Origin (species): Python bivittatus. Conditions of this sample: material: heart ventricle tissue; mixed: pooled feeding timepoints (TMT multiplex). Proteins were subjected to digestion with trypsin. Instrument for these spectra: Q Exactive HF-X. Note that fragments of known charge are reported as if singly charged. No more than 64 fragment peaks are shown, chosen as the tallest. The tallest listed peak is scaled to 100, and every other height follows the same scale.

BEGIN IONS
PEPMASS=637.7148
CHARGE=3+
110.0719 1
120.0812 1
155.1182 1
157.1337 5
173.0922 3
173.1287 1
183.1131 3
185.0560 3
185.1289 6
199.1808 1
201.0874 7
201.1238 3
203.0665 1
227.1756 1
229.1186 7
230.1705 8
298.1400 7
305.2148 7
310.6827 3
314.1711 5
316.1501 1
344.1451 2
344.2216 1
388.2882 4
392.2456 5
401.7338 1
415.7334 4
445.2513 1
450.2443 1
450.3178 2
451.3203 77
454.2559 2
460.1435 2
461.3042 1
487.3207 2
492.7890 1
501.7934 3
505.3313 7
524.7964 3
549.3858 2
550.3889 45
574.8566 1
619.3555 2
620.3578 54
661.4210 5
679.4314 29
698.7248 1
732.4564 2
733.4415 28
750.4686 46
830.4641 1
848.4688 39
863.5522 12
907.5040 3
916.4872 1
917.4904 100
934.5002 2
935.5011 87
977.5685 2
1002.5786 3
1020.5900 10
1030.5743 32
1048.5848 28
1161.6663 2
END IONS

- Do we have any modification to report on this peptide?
  Yes, list a TMTpro tag on the N-terminus and a TMTpro tag on K12.

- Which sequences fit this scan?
  [TMTpro]-SLDLDSIIAEVK[TMTpro] (confident, 99%)

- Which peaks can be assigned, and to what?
  451.3203 → y1
550.3889 → y2
679.4314 → y3
750.4686 → y4
863.5522 → y5
392.2456 → b1
505.3313 → b2
620.3578 → b3
733.4415 → b4
848.4688 → b5
935.5011 → b6
1048.5848 → b7
1161.6663 → b8
661.4210 → y3-18
732.4564 → y4-18
487.3207 → b2-18
830.4641 → b5-18
917.4904 → b6-18
1030.5743 → b7-18
907.5040 → a6
1020.5900 → a7
157.1337 → internal IA-28
173.0922 → internal AE-28
173.1287 → internal SI-28
183.1131 → internal SI-18
185.0560 → internal DS-18
185.1289 → internal IA
199.1808 → internal II-28
201.0874 → internal AE
201.1238 → internal SI
203.0665 → internal DS
227.1756 → internal II
229.1186 → internal LD
298.1400 → internal LDS-18
314.1711 → internal IAE
316.1501 → internal LDS
344.1451 → internal DLD
305.2148 → tag ion

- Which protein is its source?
  Keratin, type II cytoskeletal 1 (KRT1, P04264, Homo sapiens), residues 344 to 355.